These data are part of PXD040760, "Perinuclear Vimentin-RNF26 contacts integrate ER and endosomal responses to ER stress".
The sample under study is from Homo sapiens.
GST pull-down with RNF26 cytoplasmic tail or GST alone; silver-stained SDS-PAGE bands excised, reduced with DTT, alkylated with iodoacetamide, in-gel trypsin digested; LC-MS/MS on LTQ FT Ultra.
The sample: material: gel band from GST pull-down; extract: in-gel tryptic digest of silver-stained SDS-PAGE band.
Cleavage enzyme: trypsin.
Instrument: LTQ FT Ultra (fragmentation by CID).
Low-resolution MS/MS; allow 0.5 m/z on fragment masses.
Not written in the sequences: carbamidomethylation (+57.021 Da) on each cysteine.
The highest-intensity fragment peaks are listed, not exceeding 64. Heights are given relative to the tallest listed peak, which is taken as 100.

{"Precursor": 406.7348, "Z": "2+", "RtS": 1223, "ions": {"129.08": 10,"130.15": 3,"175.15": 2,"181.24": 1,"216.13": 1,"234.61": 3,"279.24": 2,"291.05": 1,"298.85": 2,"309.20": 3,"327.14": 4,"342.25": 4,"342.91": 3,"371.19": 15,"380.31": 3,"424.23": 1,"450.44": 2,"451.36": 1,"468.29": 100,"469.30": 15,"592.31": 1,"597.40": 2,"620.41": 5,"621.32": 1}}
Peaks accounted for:
y1 +R	175.15
y3 +PV	371.19
y4 +P	468.29
y4^2	234.61
y5^2 +K	298.85
y6^2 +S	342.25
b3-18	327.14
b6-18	620.41
y4 13C	469.30
ID: ESKPPVR, probability 0.99
Mass error: -0.2 ppm | Share of listed intensity explained: 80% | Measured neutral mass: 811.455 Da